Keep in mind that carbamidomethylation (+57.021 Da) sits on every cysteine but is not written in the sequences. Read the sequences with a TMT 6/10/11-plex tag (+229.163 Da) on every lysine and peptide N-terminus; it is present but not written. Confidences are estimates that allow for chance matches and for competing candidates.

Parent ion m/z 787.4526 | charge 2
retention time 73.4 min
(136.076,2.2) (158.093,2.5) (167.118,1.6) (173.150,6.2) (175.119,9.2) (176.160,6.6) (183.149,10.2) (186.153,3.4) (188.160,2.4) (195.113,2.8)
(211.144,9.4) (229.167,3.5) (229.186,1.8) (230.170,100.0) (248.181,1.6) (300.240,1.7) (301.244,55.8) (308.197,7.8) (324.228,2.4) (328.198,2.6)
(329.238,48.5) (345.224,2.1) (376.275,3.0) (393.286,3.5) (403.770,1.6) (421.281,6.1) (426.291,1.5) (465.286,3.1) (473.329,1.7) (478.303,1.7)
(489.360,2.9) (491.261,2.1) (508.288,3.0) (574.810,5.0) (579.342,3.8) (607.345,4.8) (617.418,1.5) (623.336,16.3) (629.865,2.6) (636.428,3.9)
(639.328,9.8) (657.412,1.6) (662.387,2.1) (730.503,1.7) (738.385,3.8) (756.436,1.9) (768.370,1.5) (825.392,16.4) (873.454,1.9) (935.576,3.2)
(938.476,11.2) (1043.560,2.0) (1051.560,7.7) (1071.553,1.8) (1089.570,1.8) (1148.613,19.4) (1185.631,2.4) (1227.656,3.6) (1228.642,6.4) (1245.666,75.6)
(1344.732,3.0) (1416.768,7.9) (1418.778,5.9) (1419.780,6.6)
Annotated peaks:
| m/z | ion |
|---|---|
| 175.119 | y1 +R |
| 345.224 | y3 +GL |
| 508.288 | y4 +Y |
| 639.328 | y5 +M |
| 768.370 | y6 +E |
| 825.392 | y7 +G |
| 938.476 | y8 +I |
| 1051.560 | y9 +L |
| 1148.613 | y10 +P |
| 574.810 | y10 2+ |
| 1245.666 | y11 +P |
| 623.336 | y11 2+ |
| 329.238 | b1 +V |
| 426.291 | b2 +P |
| 636.428 | b4 +PL |
| 935.576 | b7 +IGE |
| 158.093 | y1-NH3 |
| 328.198 | y3-NH3 |
| 491.261 | y4-NH3 |
| 1227.656 | y11-H2O |
| 1228.642 | y11-NH3 |
| 301.244 | a1 |
| 167.118 | internal-PP-CO |
| 183.149 | internal-PL-CO |
| 195.113 | internal-PP |
| 211.144 | internal-PL |
| 308.197 | internal-PPL |
| 324.228 | internal-PLI |
| 421.281 | internal-PPLI |
| 478.303 | internal-PPLIG |
| 607.345 | internal-PPLIGE |
| 136.076 | imm(Y) |
| 230.170 | whole tag |
Interpretation: VPPLIGEMYGLR, 0.99
Modified residues: only the fixed ones
Calculated mass: 1572.8901 Da
Mass error: +0.4 ppm
Protein's organism: Mus musculus
Observed mass: 1572.891 Da
Peptide ends: one end was not made by the enzyme
Stretches of unproven order: G10-L11

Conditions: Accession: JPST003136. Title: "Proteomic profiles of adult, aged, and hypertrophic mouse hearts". The sample is from Mus musculus. Sample details: strain: C57BL/6J; material: heart left ventricle. Digestion enzyme: trypsin. Instrument: Q Exactive, HCD.